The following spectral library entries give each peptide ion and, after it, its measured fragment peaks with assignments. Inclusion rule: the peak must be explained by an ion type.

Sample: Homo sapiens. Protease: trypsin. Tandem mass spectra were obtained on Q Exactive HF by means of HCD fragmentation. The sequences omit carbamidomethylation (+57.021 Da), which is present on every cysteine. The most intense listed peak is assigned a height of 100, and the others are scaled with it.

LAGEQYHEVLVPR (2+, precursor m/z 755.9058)
101.071=17 "imm Q"
102.055=10 "imm E"
110.072=39 "imm H"
112.088=7 "imm R-17"
129.066=14 "internal AG"
136.076=74 "imm Y"
157.133=16 "a2"
159.076=31 "internal GE-28"
175.119=58 "y1"
185.129=32 "b2"
187.072=38 "internal GE"
242.150=18 "b3"
255.145=16 "y2-17"
258.108=31 "internal EQ"
272.172=100 "y2"
315.130=32 "internal GEQ"
353.181=9 "b4-18"
371.192=12 "b4"
371.239=34 "y3"
386.167=9 "internal AGEQ"
425.250=29 "y7(2+)"
484.324=40 "y4"
583.391=54 "y5"
663.842=35 "y11(2+)"
699.360=36 "y12(2+)"
712.434=80 "y6"
747.394=9 "precursor-17(2+)"
799.373=14 "b7"
849.498=97 "y7"
928.419=10 "b8"
1012.561=73 "y8"
1027.491=14 "b9"
1140.606=31 "y9"
1326.673=12 "y11"
How sure: almost certain, 99%

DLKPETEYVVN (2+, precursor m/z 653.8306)
133.061=100 "y1"
136.076=89 "imm Y"
171.150=6 "internal VV-28"
199.108=3 "internal PE-28"
199.145=4 "internal VV"
201.123=17 "a2"
209.091=4 "internal PE-18"
215.103=17 "y2-17"
227.103=10 "internal PE"
229.119=3 "b2"
232.129=40 "y2"
235.144=24 "internal YV-28"
263.139=54 "internal YV"
310.140=3 "internal PET-18"
328.150=6 "internal PET"
392.182=13 "internal EYV"
457.194=12 "internal PETE"
620.259=18 "internal PETEY"
719.325=16 "internal PETEYV"
795.384=3 "b7-18"
813.400=33 "b7"
976.462=33 "b8"
1075.529=14 "b9"
How sure: almost certain, 98%

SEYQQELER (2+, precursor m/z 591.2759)
101.071=6 "imm Q"
102.056=5 "imm E"
112.087=2 "imm R-17"
136.076=100 "imm Y"
158.093=5 "y1-17"
175.119=38 "y1"
189.087=53 "a2"
199.072=1 "b2-18"
215.139=4 "internal EL-28"
217.082=47 "b2"
240.098=6 "internal QE-18"
243.135=2 "internal EL"
257.125=3 "internal QQ"
258.109=2 "internal QE"
287.136=3 "y2-17"
292.129=21 "internal YQ"
304.162=11 "y2"
362.135=3 "b3-18"
371.193=1 "internal QEL"
380.145=5 "b3"
392.702=9 "y6-18(2+)"
417.246=19 "y3"
420.190=2 "internal YQQ"
474.725=2 "y7-17(2+)"
528.279=4 "y4-18"
546.289=20 "y4"
656.337=9 "y5-18"
657.321=12 "y5-17"
674.347=50 "y5"
784.393=7 "y6-18"
785.380=23 "y6-17"
802.407=31 "y6"
948.447=1 "y7-17"
965.469=42 "y7"
1076.503=1 "y8-18"
How sure: almost certain, 99%

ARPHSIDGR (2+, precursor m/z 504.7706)
110.071=6 "imm H"
175.120=14 "y1"
211.119=49 "b2-17"
228.146=14 "b2"
232.141=100 "y2"
322.150=6 "internal PHS"
547.284=12 "y5"
777.400=41 "b7"
781.394=33 "y7"
How sure: almost certain, 98%

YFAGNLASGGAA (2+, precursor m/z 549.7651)
120.081=69 "imm F"
136.076=100 "imm Y"
161.092=33 "y2"
186.087=16 "internal GGA"
200.103=6 "y3-18"
202.082=42 "internal SGG"
218.114=5 "y3"
243.109=14 "internal AGN"
273.120=33 "internal ASGG"
283.144=63 "a2"
311.139=23 "b2"
344.157=8 "y5-18"
356.193=15 "internal AGNL"
382.177=5 "b3"
390.176=5 "internal FAGN"
433.202=6 "y6"
536.216=9 "b5-17"
553.240=5 "b5"
649.301=9 "b6-17"
666.326=19 "b6"
720.336=5 "b7-17"
How sure: almost certain, 99%